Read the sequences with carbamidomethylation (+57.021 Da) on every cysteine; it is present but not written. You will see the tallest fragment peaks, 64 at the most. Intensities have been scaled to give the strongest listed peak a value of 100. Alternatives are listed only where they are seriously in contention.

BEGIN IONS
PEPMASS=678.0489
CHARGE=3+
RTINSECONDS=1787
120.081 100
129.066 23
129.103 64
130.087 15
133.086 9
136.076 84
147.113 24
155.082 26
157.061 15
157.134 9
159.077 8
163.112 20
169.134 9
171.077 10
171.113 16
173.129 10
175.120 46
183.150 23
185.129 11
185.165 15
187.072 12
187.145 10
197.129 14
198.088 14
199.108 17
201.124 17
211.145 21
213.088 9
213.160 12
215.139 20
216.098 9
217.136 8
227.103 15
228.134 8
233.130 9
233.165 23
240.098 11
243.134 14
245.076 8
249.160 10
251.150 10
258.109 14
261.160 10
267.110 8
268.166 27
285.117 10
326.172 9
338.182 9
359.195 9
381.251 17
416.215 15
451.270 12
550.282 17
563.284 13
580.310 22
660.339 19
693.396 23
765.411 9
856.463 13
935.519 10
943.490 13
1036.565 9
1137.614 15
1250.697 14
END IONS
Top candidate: GASSPGILVLTTGLSKPFMR, 0.90
PTMs: none
Elemental formula: C91H154N24O26S
Theoretical neutral mass: 2031.1187 Da
Precursor mass error: +3.0 ppm
Matched intensity: 29%
Backbone bonds with an ion: 9 of 19
Precursor neutral mass: 2031.125 Da
Stretches of unproven order: G1-A2, S4-V9, G13-L14, S15-K16, P17-M19
Peak labels: y1 = 175.120 | y4 = 550.282 | y6 = 765.411 | y8 = 935.519 | y9 = 1036.565 | y10 = 1137.614 | y11 = 1250.697 | b2 = 129.066 | b3 = 216.098 | b3-H2O = 198.088 | b4-H2O = 285.117 | internal PGI = 268.166 | internal TGLS = 359.195 | internal PGIL = 381.251 | immonium F = 120.081

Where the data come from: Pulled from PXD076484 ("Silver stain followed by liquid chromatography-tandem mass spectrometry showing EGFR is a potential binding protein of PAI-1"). The sample derives from Homo sapiens. Conditions of this sample: strain: Panc-1; material: pancreatic ductal adenocarcinoma cells; treatment: pull-down with bait Flag-PAI-1; extract: anti-Flag immunoprecipitate. Protein digestion was performed with trypsin. Which instrument and fragmentation? Q Exactive Plus and HCD.